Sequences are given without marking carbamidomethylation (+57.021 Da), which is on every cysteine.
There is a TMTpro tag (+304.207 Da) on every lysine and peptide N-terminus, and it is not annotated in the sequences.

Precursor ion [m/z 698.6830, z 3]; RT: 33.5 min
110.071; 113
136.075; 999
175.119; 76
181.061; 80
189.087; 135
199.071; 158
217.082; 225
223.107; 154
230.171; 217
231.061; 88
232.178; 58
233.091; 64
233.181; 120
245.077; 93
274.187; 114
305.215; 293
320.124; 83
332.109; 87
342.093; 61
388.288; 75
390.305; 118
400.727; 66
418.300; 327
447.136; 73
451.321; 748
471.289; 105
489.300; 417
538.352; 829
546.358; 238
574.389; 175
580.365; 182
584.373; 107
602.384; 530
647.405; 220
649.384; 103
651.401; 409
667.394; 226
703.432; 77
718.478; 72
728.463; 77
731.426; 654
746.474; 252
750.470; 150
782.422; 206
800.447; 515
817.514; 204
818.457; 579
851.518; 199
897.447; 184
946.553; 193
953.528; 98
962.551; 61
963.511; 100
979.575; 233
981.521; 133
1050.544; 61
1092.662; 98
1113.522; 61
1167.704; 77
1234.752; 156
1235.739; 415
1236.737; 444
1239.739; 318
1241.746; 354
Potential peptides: {"PSIESYSEDDESK": "very strong, 99%"}
Modifications: only the fixed ones; Chemical formula: C77[13C]14H142N16[15N]4O35; Calculated monoisotopic mass: 2093.0298 Da; Precursor error: -1.2 ppm; Observed mass: 2093.027 Da; Residues whose order the peaks leave open: P1-S2, S7-E8
Annotated peaks: 451.321 -> y1, 538.352 -> y2, 667.394 -> y3, 782.422 -> y4, 897.447 -> y5, 1113.522 -> y7, 489.300 -> b2, 602.384 -> b3, 731.426 -> b4, 818.457 -> b5, 981.521 -> b6, 649.384 -> y3-H2O, 471.289 -> b2-H2O, 584.373 -> b3-H2O, 800.447 -> b5-H2O, 963.511 -> b6-H2O, 1050.544 -> b7-H2O, 574.389 -> a3, 703.432 -> a4, 953.528 -> a6, 189.087 -> int ES-CO, 199.071 -> int ES-H2O, 217.082 -> int ES, 231.061 -> int DD, 245.077 -> int ED, 332.109 -> int SED, 447.136 -> int SEDD, 136.075 -> imm(Y), 305.215 -> whole tag

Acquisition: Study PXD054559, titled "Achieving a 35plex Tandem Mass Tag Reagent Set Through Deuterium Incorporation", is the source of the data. The sample was sourced from Homo sapiens. Sample conditions: material: cells. Digest: trypsin. Method used for fragmentation: HCD.